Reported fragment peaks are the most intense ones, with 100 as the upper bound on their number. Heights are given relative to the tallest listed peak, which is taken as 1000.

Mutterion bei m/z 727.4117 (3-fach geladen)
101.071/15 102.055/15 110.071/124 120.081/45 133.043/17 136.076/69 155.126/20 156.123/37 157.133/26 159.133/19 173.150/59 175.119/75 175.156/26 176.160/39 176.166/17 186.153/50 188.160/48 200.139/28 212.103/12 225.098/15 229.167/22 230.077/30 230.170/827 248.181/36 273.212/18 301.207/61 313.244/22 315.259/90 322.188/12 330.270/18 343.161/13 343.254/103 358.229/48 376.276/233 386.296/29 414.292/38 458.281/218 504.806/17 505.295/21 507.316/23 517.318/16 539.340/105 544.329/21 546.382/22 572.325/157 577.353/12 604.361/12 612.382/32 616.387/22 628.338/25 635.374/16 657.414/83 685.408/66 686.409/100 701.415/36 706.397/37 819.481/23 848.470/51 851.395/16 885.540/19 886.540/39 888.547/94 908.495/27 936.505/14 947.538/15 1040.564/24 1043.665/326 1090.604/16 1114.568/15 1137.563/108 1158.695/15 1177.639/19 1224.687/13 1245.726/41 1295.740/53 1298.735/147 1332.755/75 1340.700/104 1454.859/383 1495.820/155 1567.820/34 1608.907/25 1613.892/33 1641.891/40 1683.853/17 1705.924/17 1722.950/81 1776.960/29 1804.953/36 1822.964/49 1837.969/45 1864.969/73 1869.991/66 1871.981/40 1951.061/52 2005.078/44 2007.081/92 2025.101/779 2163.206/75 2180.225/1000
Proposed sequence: (+229.16)-LDNIYSSDK(+229.16)FYK(+229.16), probability 0.99
Modified residues: a TMT 6/10/11-plex tag on the N-terminus, a TMT 6/10/11-plex tag on K9 and a TMT 6/10/11-plex tag on K12
Chemical formula: C93[13C]12H161N18[15N]3O28
Calculated monoisotopic mass: 2179.2134 Da
Mass error: -0.0 ppm
Bonds covered: 11 of 11
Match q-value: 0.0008
From protein: Apolipoprotein B-100 (APOB, P04114)
Peak labels: {"376.276": "y1 +K(+229.16)", "539.340": "y2 +Y", "686.409": "y3 +F", "1043.665": "y4 +K(+229.16)", "1158.695": "y5 +D", "1245.726": "y6 +S", "1332.755": "y7 +S", "1495.820": "y8 +Y", "1608.907": "y9 +I", "1722.950": "y10 +N", "1837.969": "y11 +D", "343.254": "b1 +(+229.16)-L", "458.281": "b2 +D", "572.325": "b3 +N", "685.408": "b4 +I", "848.470": "b5 +Y", "1137.563": "b8 +SSD", "1641.891": "b10 +K(+229.16)F", "1804.953": "b11 +Y", "1705.924": "y10-NH3", "315.259": "a1", "544.329": "a3", "657.414": "a4", "1613.892": "a10", "1776.960": "a11", "2180.225": "p", "343.161": "int(DNI)", "120.081": "imm F", "136.076": "imm Y", "230.170": "tag ion"}

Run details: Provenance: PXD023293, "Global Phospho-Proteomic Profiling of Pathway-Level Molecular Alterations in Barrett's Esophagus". The sample was sourced from Homo sapiens. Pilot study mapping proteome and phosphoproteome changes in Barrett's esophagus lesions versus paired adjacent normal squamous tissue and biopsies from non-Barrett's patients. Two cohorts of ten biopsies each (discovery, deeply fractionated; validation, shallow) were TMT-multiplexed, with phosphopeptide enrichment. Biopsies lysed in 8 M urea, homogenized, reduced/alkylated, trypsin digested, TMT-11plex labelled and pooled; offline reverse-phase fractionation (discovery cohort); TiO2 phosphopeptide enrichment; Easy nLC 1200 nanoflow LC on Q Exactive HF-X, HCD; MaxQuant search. Conditions of this sample: material: esophageal biopsy; multiplexed: Barrett's esophagus, paired adjacent normal and non-Barrett's control biopsies. The sample was digested using trypsin. Source instrument: Q Exactive HF-X. Note that fragments of known charge are reported as if singly charged.